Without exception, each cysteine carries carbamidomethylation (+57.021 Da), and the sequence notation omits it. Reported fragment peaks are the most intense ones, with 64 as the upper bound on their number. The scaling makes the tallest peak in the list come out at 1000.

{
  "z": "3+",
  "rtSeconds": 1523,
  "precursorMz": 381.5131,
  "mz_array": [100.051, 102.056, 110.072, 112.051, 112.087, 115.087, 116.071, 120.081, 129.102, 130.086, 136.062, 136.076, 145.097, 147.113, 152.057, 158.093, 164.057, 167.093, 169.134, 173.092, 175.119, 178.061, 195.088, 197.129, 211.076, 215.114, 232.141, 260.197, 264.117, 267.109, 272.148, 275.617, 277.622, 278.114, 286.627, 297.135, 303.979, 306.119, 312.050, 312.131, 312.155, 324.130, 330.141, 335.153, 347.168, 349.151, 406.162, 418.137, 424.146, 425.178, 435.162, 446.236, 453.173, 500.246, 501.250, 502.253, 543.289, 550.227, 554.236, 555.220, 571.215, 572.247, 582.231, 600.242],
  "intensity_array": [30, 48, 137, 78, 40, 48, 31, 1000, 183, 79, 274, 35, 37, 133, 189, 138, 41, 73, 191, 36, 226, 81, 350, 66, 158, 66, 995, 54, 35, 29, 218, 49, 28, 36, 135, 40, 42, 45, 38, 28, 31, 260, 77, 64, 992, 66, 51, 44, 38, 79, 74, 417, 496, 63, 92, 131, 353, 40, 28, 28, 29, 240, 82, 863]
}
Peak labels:
immonium E	102.056
immonium H	110.072
immonium R-NH3	112.087
immonium F	120.081
y1-NH3	158.093
a2	167.093
int PV-CO	169.134
y1	175.119
b2	195.088
int PV	197.129
y2-NH3	215.114
y2	232.141
int HE	267.109
y5 2+	272.148
b3-H2O	306.119
int PVD	312.155
b3	324.130
y3-NH3	330.141
y3	347.168
b6 2+	349.151
int EEF	406.162
a4	425.178
b4-H2O	435.162
y4	446.236
b4	453.173
y5	543.289
a5	572.247
b5-H2O	582.231
b5	600.242
Matches:
1) GHEEFPVDGR (99%)
Elemental formula: C49H71N15O17
Mass error: +2.0 ppm
Explained intensity: 76%
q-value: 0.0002
Source protein: YLP motif-containing protein 1 (Ylpm1, D3YWX2)
Organism: Mus musculus
Precursor neutral mass: 1141.517 Da

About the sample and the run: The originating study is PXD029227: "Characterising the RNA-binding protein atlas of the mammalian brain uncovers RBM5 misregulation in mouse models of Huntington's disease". The sample was obtained from Mus musculus. Experimental condition: material: brain hemisphere dissociated cells; genotype: wild type (R6/2 littermate); treatment: UV cross-linked (254 nm); extract: oligo(dT) pull-down of RNA-bound peptides; method: Q Exactive HF, C18 nanoLC, DDA. Protease: trypsin. Fragmentation = HCD.